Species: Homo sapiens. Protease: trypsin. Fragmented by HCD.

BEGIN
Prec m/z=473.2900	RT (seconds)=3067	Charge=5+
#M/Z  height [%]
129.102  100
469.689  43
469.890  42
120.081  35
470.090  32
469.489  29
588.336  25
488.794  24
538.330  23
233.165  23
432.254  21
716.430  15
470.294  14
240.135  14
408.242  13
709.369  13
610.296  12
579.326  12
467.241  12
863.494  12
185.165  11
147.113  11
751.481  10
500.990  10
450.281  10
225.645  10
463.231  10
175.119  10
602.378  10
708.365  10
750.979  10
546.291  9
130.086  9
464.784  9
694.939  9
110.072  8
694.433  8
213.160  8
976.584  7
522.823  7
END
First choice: EKQSKFILALKVLFKAQLEK via the M+1 peak
Probability correct: 85%
Chemical formula: C112H189N27O28; Calculated monoisotopic mass: 2360.4195 Da; Intensity explained: 76%; Backbone bonds with an ion: 9 of 19; Species: Homo sapiens; Stretches of unproven order: E1-I7, A9-L10, A16-E19
Peak identities: 120.081 immonium F, 129.102 y1-H2O, 130.086 y1-NH3, 147.113 y1, 185.165 internal VL-CO, 213.160 internal VL, 240.135 b2-H2O, 432.254 y7²⁺, 469.489 p-H2O⁵⁺, 469.689 p-NH3⁵⁺, 469.890 p-NH3⁵⁺ iso1, 470.090 p-NH3⁵⁺ iso2, 470.294 p-NH3⁵⁺ iso3, 488.794 y8²⁺, 500.990 y13³⁺, 538.330 y9²⁺, 588.336 y5, 602.378 y10²⁺, 694.433 y12²⁺, 694.939 y12²⁺ iso1, 716.430 y6, 750.979 y13²⁺, 751.481 y13²⁺ iso1, 863.494 y7, 976.584 y8